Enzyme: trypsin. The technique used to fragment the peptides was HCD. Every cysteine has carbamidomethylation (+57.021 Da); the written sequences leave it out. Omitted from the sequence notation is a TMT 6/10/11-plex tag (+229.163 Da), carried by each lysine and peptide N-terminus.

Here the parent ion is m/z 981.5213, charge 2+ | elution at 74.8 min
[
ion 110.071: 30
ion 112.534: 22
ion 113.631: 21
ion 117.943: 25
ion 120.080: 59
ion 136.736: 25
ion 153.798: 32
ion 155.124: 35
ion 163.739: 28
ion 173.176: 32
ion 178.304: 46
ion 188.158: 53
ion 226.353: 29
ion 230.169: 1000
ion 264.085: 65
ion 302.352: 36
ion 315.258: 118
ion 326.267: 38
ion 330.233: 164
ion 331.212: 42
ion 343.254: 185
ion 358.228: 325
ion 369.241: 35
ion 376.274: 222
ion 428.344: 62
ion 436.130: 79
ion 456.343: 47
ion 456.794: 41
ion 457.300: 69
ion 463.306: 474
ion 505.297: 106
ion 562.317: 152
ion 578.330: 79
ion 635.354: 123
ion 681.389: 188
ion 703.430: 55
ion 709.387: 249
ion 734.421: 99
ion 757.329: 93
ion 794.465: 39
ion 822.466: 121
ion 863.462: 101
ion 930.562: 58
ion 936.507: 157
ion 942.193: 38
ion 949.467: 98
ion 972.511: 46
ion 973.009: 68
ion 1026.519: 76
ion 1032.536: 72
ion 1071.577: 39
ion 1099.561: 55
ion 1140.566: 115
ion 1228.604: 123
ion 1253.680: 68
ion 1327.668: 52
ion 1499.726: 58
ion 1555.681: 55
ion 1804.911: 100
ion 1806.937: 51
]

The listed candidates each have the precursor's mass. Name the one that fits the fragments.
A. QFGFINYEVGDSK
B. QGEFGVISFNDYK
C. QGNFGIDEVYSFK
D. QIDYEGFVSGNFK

The answer is A. Matched b and y ions: 18 for A, 2 for B, 2 for C and 2 for D.

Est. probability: 99%
Ions assigned: 120.08 is Imm-F | 230.17 is tag ion | 330.23 is a1 | 358.23 is b1 | 376.27 is y1 | 463.31 is y2 | 505.30 is b2 | 562.32 is b3 | 578.33 is y3 | 635.35 is y4 | 681.39 is a4 | 709.39 is b4 | 734.42 is y5 | 822.47 is b5 | 863.46 is y6 | 936.51 is b6 | 972.51 is parent-H2O²⁺ | 973.01 is parent-NH3²⁺ | 1026.52 is y7 | 1071.58 is a7 | 1099.56 is b7 | 1140.57 is y8 | 1228.60 is b8 | 1327.67 is b9 | 1499.73 is b11